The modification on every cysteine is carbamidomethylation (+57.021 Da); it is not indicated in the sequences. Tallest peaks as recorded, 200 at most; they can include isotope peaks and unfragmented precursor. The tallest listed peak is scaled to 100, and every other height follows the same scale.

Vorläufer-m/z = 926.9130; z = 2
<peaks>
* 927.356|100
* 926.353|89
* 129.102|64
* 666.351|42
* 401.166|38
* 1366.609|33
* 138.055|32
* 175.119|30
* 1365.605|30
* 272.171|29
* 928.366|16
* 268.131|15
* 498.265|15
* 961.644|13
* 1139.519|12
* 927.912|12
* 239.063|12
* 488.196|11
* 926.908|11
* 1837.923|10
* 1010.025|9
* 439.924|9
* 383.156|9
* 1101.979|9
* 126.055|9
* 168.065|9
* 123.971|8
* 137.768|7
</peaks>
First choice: (+42.01)-DKDSPETEENPAPEPR - 90%
Calculated mass: 1851.8123 Da
Intensity explained: 40%
Cleavages seen: 7 of 15
Neutral mass: 1851.811 Da
Order taken from the database: D1-D3, P5-E6, T7-N10, P11-A12, P13-E14
Explained peaks:
175.119 → y1
272.171 → y2
498.265 → y4
666.351 → y6
1139.519 → y10
1365.605 → y12
401.166 → b3
488.196 → b4
268.131 → b2-H2O
383.156 → b3-H2O
926.908 → precursor²⁺
1366.609 → y12+i

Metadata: The material is from Homo sapiens. Sample details: run type: fraction series; material: post-mortem brain tissue; clinical group: dementia; fraction: ERLIC fraction 19. The peptides result from digestion with trypsin. Fragmentation by HCD.